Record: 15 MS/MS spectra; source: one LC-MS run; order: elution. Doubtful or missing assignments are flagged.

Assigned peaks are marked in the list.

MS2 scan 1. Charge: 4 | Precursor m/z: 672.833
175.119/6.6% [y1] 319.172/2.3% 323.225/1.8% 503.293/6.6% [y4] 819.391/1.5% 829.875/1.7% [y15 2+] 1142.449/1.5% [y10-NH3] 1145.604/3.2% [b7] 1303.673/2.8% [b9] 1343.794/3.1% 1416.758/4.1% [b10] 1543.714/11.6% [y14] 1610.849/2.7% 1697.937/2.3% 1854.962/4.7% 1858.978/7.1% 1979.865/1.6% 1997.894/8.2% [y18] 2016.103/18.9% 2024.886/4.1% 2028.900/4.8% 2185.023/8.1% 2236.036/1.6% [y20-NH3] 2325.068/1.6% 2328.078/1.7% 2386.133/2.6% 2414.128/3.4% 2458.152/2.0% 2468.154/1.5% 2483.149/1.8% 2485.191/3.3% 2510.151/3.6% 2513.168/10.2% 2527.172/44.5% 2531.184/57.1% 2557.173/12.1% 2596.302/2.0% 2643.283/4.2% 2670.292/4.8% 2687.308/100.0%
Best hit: [TMTpro]-MVRPNQDGTLIASC[Carbamidomethyl]SNDQTVR plus a sodium ion in place of a proton (+21.982 Da), site not determined
Confidence: 40%

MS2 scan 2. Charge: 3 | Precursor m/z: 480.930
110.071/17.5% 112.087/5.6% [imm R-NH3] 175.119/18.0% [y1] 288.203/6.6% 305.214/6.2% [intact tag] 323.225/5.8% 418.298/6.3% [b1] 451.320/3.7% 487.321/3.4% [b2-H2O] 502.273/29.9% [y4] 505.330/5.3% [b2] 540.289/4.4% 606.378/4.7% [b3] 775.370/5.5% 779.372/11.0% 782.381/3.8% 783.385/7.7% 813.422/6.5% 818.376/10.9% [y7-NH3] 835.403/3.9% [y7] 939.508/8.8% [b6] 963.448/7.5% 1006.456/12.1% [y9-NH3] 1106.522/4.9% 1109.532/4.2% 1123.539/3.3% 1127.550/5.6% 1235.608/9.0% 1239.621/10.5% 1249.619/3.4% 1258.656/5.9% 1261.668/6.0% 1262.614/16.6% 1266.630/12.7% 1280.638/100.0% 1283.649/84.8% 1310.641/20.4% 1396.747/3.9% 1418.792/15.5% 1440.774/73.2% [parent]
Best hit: [TMTpro]-ISTPVDVNNR and a sodium ion in place of a proton (+21.982 Da), position not fixed by the fragments
Confidence: 90%

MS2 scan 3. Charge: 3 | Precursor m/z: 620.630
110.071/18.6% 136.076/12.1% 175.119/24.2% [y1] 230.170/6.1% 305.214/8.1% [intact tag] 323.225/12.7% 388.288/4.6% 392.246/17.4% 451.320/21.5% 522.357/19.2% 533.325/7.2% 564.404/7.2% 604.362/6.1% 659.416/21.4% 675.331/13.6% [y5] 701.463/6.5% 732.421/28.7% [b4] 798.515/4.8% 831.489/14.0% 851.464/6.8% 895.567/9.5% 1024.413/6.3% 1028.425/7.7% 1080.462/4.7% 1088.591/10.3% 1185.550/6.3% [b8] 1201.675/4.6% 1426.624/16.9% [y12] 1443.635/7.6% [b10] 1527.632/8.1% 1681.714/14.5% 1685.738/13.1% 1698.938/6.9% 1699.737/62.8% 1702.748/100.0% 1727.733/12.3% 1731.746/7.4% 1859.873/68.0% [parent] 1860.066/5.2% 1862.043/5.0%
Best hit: [TMTpro]-EAINQGMDEELER + a sodium ion in place of a proton (+21.982 Da) (site open)
Confidence: 40%

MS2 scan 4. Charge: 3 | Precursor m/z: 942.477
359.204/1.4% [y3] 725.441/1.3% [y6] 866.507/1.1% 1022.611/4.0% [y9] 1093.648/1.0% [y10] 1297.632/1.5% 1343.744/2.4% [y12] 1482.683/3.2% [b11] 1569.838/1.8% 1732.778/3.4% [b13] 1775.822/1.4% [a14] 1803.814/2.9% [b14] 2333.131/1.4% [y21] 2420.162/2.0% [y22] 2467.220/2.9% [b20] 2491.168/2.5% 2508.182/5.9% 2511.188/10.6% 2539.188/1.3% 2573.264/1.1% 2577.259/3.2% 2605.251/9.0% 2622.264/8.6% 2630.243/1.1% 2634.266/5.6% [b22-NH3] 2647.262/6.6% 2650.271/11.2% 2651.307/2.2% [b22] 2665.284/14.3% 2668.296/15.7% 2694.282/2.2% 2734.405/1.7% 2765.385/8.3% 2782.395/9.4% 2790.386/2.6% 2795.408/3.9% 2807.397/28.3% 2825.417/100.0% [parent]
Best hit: [TMTpro]-TSPC[Carbamidomethyl]QSPTAPEYSAPSLPIRPSR + a sodium ion in place of a proton (+21.982 Da) (site open)
Confidence: 40%

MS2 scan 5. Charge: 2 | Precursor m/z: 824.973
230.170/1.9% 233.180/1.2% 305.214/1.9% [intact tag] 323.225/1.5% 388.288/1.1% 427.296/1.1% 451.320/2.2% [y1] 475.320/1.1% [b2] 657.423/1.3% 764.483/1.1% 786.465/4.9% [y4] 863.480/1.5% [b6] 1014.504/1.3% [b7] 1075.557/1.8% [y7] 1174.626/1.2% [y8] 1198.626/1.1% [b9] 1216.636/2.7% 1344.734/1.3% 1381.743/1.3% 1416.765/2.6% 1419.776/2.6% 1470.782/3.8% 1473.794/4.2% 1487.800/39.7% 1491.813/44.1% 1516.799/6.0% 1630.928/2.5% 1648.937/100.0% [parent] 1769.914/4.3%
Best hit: [TMTpro]-GLVSSDELAK[TMTpro], carrying a sodium ion in place of a proton (+21.982 Da) at an undetermined site
Confidence: 40%

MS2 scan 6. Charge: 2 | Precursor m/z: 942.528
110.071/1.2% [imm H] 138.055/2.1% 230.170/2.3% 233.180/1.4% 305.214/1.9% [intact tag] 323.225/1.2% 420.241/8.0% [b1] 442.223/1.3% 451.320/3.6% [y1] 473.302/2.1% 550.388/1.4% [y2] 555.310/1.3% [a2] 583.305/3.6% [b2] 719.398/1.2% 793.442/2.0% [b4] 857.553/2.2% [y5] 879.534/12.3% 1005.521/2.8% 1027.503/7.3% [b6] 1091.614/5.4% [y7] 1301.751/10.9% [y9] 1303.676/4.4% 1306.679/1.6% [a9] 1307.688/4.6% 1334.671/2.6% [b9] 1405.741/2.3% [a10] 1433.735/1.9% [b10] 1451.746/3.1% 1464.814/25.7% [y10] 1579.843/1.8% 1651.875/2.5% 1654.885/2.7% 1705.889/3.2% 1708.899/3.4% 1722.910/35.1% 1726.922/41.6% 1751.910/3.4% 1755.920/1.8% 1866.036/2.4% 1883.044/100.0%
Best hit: [TMTpro]-DYPLPDVAHVK[TMTpro] and a sodium ion in place of a proton (+21.982 Da), position not fixed by the fragments
Confidence: 90%

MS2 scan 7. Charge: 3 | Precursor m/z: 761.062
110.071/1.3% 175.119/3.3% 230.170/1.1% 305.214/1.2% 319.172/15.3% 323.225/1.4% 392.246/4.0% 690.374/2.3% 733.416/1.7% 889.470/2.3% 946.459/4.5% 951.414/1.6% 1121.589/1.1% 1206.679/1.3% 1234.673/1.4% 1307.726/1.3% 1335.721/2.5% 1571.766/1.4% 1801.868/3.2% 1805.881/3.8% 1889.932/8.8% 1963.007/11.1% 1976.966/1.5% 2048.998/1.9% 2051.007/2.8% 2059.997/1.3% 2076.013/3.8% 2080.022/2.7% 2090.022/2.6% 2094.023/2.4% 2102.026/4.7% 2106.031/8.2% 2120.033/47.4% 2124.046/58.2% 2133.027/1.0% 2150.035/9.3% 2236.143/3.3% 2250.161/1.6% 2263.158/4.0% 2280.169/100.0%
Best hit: unassigned

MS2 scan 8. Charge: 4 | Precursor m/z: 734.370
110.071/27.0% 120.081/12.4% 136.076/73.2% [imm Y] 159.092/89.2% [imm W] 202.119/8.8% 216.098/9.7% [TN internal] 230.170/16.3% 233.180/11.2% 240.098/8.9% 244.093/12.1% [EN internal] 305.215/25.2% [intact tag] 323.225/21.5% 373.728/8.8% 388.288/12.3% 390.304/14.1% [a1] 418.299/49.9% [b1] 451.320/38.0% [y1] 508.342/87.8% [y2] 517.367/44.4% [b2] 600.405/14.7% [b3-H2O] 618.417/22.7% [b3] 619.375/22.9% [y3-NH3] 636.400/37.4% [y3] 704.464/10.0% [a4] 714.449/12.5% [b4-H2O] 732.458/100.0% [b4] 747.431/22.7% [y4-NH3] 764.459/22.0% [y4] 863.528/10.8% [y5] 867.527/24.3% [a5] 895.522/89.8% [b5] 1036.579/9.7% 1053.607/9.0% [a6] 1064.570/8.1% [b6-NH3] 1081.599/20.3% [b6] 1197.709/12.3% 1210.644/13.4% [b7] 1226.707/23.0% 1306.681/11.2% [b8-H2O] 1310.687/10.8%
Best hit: [TMTpro]-IVTNYWENC[Carbamidomethyl]SQDQEVQQGK[TMTpro]
Confidence: 99%

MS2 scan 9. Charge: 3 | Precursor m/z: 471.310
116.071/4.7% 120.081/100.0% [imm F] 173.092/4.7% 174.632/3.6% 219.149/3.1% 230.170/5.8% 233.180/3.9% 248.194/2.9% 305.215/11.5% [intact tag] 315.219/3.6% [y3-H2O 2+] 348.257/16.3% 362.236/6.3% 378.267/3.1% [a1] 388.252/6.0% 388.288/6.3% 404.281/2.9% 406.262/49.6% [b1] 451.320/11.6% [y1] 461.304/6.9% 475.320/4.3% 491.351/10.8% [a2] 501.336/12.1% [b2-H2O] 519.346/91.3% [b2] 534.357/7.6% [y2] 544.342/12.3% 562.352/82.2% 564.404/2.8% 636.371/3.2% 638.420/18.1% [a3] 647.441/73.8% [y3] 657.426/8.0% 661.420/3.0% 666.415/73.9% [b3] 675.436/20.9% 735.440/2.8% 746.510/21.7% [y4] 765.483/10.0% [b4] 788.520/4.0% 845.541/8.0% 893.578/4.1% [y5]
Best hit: [TMTpro]-TIFVLT[Dehydrated]K[TMTpro]
Confidence: 90%

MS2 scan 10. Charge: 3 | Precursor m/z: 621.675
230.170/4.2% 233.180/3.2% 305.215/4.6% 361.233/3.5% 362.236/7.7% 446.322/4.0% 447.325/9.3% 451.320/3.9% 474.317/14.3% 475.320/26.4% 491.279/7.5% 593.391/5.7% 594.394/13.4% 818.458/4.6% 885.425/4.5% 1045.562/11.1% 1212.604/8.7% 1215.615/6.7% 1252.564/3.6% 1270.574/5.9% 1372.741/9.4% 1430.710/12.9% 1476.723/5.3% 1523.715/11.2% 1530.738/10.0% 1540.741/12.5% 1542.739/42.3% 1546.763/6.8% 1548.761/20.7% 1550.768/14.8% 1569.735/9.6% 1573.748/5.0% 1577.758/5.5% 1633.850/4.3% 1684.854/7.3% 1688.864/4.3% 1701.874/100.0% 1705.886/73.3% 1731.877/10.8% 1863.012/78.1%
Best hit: no reliable match

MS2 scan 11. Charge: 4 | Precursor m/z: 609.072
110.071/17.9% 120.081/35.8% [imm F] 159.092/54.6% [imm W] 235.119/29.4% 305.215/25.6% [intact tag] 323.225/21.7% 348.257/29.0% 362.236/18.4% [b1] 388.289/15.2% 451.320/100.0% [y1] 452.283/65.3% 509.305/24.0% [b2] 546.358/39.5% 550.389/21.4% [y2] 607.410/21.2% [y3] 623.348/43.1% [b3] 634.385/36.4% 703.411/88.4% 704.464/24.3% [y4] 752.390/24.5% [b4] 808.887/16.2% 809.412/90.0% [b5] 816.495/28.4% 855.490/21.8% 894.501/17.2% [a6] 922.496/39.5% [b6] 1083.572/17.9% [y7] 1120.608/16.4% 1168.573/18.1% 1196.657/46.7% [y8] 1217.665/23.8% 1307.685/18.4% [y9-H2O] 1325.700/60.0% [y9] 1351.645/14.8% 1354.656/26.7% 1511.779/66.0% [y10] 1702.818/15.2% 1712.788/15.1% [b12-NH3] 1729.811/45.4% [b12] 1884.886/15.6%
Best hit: [TMTpro]-GFNEGLWEIENNPGVK[TMTpro] with a sodium ion in place of a proton (+21.982 Da); the site is not settled
Confidence: 90%

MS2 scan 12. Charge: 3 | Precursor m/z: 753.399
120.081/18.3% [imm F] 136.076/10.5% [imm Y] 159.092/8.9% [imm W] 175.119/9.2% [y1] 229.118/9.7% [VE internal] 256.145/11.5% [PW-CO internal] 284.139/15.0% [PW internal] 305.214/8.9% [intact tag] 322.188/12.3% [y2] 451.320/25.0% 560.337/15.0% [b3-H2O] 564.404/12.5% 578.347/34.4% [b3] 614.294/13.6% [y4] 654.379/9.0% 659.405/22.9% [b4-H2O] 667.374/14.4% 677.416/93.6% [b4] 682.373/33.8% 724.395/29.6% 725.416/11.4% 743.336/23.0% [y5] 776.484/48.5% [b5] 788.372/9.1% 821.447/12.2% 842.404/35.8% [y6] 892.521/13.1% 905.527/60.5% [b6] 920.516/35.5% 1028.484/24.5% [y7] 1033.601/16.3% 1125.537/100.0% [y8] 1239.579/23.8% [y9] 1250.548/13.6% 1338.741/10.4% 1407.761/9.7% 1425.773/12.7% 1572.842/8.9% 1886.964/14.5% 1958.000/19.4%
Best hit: [TMTpro]-TATVVELNPWVEYEFR at M+1
Confidence: 99%

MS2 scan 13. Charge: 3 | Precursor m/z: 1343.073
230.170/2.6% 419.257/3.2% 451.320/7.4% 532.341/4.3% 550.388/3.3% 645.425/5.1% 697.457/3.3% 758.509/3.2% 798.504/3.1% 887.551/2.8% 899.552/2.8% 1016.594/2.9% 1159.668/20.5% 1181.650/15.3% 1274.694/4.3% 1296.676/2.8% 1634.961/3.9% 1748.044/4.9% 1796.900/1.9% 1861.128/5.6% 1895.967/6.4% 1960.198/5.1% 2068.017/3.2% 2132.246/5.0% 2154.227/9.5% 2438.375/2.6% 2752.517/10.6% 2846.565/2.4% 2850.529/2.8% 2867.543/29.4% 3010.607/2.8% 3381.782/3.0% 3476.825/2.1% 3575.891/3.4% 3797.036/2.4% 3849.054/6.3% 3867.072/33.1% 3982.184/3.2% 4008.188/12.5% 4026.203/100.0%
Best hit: unknown

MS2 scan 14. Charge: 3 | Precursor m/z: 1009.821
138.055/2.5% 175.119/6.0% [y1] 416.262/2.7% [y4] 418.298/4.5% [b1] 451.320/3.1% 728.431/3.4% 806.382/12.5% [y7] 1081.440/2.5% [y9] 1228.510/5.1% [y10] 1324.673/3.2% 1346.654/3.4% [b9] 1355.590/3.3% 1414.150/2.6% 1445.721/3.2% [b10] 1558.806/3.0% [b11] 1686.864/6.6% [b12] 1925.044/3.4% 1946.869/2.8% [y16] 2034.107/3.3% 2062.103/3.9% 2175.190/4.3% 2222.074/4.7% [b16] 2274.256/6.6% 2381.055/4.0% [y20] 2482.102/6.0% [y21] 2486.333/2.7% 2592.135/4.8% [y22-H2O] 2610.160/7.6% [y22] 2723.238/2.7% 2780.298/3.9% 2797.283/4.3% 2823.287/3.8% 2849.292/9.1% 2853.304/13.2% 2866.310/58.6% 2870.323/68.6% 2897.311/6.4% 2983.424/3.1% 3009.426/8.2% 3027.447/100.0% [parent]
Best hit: [TMTpro]-LQTGFTENEVLQIFC[Carbamidomethyl]DTC[Carbamidomethyl]EAVAR with a sodium ion in place of a proton (+21.982 Da); the site is not settled
Confidence: 90%

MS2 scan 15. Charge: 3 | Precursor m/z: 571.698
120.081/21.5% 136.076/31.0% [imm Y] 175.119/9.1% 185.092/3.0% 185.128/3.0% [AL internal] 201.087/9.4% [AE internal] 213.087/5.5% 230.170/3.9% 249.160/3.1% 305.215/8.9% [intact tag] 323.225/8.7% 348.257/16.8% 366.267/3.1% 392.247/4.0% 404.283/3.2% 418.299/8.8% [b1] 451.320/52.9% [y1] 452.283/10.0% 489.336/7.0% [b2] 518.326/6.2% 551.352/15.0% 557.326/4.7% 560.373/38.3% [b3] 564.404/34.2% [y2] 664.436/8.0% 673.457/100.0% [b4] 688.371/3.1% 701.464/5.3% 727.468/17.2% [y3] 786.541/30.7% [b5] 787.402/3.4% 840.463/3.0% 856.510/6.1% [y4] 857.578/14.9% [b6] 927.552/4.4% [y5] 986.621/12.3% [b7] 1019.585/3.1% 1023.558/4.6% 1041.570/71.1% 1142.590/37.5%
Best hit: [TMTpro]-IAALIAEYLK[TMTpro]
Confidence: 99%

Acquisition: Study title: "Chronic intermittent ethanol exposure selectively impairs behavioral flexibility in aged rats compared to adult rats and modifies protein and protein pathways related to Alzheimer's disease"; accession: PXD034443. Material from Rattus norvegicus was analysed. Sample details: material: hippocampus; time: aged (70 weeks old at start); tmt mix: ethanol gavage and water gavage rats; fraction: 1. Proteolytic enzyme: trypsin. Source instrument: Q Exactive HF.